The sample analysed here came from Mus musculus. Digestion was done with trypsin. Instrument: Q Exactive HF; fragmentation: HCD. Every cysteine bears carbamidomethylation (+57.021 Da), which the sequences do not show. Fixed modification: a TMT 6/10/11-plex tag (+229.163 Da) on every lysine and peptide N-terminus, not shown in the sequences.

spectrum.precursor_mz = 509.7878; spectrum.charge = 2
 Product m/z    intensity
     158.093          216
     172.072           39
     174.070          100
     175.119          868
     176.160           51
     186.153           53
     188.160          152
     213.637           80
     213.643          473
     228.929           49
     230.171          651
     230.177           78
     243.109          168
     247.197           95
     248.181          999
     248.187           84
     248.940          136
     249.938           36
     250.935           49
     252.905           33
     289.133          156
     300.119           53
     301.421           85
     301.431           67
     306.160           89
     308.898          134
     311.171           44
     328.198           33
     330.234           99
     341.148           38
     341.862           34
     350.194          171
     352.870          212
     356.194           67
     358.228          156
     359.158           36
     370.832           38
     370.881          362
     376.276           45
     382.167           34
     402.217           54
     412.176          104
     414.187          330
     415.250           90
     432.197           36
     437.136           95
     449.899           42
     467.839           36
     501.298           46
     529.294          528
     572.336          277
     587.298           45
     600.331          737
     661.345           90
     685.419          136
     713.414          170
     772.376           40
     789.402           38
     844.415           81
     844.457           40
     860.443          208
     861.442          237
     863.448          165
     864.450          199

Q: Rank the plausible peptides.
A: QGNAIMR (0.99)

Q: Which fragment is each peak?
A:
175.119,y1
600.331,b4
230.171,cleaved tag
529.294,b3
572.336,a4
158.093,y1-17
713.414,b5
243.109,int. GNA
358.228,b1
289.133,y2-17
685.419,a5
330.234,a1
415.250,b2
661.345,y6
306.160,y2
356.194,int. GNAI
402.217,y3-17
501.298,a3
587.298,y5-17
844.457,b6

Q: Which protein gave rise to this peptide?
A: Nuclear pore complex protein Nup107 (Nup107, Q8BH74), residues 692 to 698.

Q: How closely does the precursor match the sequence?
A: Error in ppm: +1.8 (calculated m/z 509.7869).

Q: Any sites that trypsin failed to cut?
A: The peptide contains none.